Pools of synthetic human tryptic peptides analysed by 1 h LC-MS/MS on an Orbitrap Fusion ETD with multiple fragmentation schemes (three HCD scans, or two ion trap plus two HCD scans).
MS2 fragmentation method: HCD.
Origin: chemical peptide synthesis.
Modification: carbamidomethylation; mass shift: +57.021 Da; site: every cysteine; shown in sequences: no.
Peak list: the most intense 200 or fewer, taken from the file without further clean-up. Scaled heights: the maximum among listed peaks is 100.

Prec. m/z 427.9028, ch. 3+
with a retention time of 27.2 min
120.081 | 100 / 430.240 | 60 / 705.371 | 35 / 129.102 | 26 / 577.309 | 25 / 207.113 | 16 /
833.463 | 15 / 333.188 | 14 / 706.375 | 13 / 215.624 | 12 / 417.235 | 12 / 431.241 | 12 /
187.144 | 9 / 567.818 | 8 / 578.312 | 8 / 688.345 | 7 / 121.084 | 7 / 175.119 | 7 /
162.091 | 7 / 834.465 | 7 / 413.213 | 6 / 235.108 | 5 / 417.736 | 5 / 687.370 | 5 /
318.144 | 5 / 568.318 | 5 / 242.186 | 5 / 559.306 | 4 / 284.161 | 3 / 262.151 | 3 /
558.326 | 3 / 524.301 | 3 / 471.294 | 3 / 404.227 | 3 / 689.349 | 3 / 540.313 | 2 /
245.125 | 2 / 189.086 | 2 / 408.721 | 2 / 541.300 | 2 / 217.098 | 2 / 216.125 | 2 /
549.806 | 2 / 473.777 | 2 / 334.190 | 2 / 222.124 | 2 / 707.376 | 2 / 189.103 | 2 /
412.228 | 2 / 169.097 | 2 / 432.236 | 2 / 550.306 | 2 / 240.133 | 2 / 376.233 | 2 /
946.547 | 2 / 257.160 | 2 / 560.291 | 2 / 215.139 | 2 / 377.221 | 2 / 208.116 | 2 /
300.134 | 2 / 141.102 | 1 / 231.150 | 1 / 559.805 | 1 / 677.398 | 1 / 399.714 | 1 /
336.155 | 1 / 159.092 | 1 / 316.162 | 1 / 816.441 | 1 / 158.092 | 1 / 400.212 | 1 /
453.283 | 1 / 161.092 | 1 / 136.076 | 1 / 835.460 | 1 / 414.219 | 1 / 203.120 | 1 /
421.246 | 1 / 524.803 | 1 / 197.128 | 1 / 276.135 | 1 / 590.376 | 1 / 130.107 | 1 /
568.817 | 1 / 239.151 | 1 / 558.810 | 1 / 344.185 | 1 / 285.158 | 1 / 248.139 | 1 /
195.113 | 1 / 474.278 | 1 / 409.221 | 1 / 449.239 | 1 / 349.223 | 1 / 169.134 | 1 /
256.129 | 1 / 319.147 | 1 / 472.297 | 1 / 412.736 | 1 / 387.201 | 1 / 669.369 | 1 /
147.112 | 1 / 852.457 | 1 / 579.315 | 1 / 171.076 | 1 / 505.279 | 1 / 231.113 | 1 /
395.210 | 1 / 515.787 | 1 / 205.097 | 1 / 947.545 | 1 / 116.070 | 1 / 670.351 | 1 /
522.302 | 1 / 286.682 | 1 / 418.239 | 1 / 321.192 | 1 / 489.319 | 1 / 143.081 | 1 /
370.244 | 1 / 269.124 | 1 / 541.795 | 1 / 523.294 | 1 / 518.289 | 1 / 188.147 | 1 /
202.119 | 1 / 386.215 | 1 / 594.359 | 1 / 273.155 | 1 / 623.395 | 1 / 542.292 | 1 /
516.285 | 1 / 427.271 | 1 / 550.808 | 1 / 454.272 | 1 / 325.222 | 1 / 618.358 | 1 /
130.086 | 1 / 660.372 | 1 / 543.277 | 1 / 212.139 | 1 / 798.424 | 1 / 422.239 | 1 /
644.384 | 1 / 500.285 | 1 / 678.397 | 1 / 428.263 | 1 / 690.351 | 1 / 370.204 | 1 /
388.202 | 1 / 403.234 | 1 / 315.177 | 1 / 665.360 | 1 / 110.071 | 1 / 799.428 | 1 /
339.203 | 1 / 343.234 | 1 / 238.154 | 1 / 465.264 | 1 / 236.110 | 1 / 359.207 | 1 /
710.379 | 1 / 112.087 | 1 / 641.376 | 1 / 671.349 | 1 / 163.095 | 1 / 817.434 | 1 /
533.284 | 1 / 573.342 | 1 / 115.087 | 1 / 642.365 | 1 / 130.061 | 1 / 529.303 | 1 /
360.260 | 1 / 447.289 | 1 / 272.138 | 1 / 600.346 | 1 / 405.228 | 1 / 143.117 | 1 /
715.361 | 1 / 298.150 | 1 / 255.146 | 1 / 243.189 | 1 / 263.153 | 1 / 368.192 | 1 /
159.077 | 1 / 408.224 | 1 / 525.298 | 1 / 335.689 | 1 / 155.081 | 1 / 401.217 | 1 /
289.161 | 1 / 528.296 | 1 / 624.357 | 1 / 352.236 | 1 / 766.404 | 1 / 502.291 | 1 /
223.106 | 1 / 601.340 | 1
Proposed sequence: FSTIKQFPASR
ID confidence: 99%
Close rivals: none close
Formula: C59H92N16O16
Monoisotopic mass: 1280.6877 Da
Explained intensity: 77%
Order not fixed by the main ion series: none
Peak labels: 120.081 = imm F | 430.240 = y4 | 705.371 = y6 | 577.309 = y5 | 207.113 = a2 | 833.463 = y7 | 333.188 = y3 | 706.375 = y6 iso1 | 215.624 = y4²⁺ | 417.235 = y7²⁺ | 431.241 = y4 iso1 | 187.144 = TI-CO internal | 567.818 = y10²⁺ | 578.312 = y5 iso1 | 688.345 = y6-NH3 | 121.084 = imm F iso1 | 175.119 = y1 | 834.465 = y7 iso1 | 413.213 = y4-NH3 | 235.108 = b2 | 417.736 = y7²⁺ iso1 | 318.144 = b3-H2O | 568.318 = y10²⁺ iso1 | 242.186 = IK internal | 262.151 = y2 | 524.301 = y9²⁺ | 471.294 = TIKQ internal | 404.227 = KQF internal | 689.349 = y6-NH3 iso1 | 245.125 = y2-NH3 | 189.086 = ST internal | 408.721 = y7-NH3²⁺ | 217.098 = b2-H2O | 216.125 = y4²⁺ iso1 | 473.777 = y8²⁺ | 334.190 = y3 iso1 | 707.376 = y6 iso2 | 412.228 = y4-H2O | 169.097 = PA internal | 946.547 = y8 | 257.160 = KQ internal | 215.139 = TI internal | 208.116 = a2 iso1 | 141.102 = PA-CO internal | 336.155 = b3 | 316.162 = y3-NH3 | 816.441 = y7-NH3 | 158.092 = y1-NH3 | 161.092 = ST-CO internal | 414.219 = y4-NH3 iso1 | 421.246 = a4 | 524.803 = y9²⁺ iso1 | 197.128 = TI-H2O internal | 276.135 = QF internal | 568.817 = y10²⁺ iso2 | 558.810 = y10-H2O²⁺ | 344.185 = y6-H2O²⁺ | 248.139 = QF-CO internal | 474.278 = y8²⁺ iso1 | 409.221 = y7-NH3²⁺ iso1 | 449.239 = b4 | 256.129 = PAS internal | 319.147 = b3-H2O iso1 | 472.297 = TIKQ internal iso1 | 852.457 = b7 | 579.315 = y5 iso2 | 171.076 = ST-H2O internal | 515.787 = y9-NH3²⁺ | 947.545 = y8 iso1 | 418.239 = y7²⁺ iso2 | 370.244 = IKQ internal | 188.147 = TI-CO internal iso1 | 516.285 = y9-NH3²⁺ iso1 | 325.222 = TIK-H2O internal | 690.351 = y6-NH3 iso2 | 315.177 = y3-H2O | 343.234 = TIK internal | 465.264 = y8-NH3²⁺ | 236.110 = b2 iso1 | 112.087 = imm R-NH3 | 405.228 = KQF internal iso1 | 243.189 = IK internal iso1 | 263.153 = y2 iso1 | 159.077 = AS internal | 289.161 = y5²⁺